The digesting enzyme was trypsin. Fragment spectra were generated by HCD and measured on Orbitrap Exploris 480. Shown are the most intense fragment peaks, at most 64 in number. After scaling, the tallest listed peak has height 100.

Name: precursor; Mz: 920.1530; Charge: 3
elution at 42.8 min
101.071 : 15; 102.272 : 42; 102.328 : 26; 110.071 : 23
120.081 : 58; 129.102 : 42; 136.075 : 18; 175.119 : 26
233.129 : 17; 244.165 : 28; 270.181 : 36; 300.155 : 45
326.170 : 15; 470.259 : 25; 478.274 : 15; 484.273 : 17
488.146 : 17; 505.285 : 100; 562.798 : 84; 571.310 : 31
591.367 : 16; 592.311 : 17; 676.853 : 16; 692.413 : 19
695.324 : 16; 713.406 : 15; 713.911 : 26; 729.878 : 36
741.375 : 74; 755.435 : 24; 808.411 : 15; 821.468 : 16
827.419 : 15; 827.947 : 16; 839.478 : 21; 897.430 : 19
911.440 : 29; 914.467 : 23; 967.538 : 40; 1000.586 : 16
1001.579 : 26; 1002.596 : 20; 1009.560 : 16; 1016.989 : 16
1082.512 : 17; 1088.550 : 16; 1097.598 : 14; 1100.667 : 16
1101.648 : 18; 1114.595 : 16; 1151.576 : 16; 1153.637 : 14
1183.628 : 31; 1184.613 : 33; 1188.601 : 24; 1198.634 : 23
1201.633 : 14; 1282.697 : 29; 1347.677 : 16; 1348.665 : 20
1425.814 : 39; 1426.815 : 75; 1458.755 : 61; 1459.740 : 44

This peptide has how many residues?
Length: 25 residues.

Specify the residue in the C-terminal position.
It is lysine (K).

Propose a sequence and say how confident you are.
1. AGIHVLTFQFSVPYTQDVAITPEPK (almost certain, 99%)

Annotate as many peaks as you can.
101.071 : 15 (a2); 102.272 : 42 (unassigned); 102.328 : 26 (unassigned); 110.071 : 23 (imm. H)
120.081 : 58 (imm. F); 129.102 : 42 (y1-18); 136.075 : 18 (imm. Y); 175.119 : 26 (unassigned)
233.129 : 17 (unassigned); 244.165 : 28 (y2); 270.181 : 36 (unassigned); 300.155 : 45 (unassigned)
326.170 : 15 (unassigned); 470.259 : 25 (y4); 478.274 : 15 (b5); 484.273 : 17 (b9^2)
488.146 : 17 (unassigned); 505.285 : 100 (unassigned); 562.798 : 84 (unassigned); 571.310 : 31 (y5)
591.367 : 16 (b6); 592.311 : 17 (b11-18^2); 676.853 : 16 (unassigned); 692.413 : 19 (b7)
695.324 : 16 (unassigned); 713.406 : 15 (unassigned); 713.911 : 26 (unassigned); 729.878 : 36 (y13^2)
741.375 : 74 (unassigned); 755.435 : 24 (y7); 808.411 : 15 (unassigned); 821.468 : 16 (b8-18)
827.419 : 15 (unassigned); 827.947 : 16 (unassigned); 839.478 : 21 (b8); 897.430 : 19 (unassigned)
911.440 : 29 (unassigned); 914.467 : 23 (p-17^3); 967.538 : 40 (b9); 1000.586 : 16 (unassigned)
1001.579 : 26 (unassigned); 1002.596 : 20 (unassigned); 1009.560 : 16 (unassigned); 1016.989 : 16 (unassigned)
1082.512 : 17 (unassigned); 1088.550 : 16 (unassigned); 1097.598 : 14 (y10); 1100.667 : 16 (unassigned)
1101.648 : 18 (unassigned); 1114.595 : 16 (b10); 1151.576 : 16 (unassigned); 1153.637 : 14 (unassigned)
1183.628 : 31 (b11-18); 1184.613 : 33 (b11-17); 1188.601 : 24 (unassigned); 1198.634 : 23 (y11)
1201.633 : 14 (b11); 1282.697 : 29 (b12-18); 1347.677 : 16 (unassigned); 1348.665 : 20 (unassigned)
1425.814 : 39 (unassigned); 1426.815 : 75 (unassigned); 1458.755 : 61 (y13); 1459.740 : 44 (unassigned)

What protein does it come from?
Uncharacterized protein (Amuc_1969, B2UNR6), residues 193 to 217.

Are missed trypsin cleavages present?
None.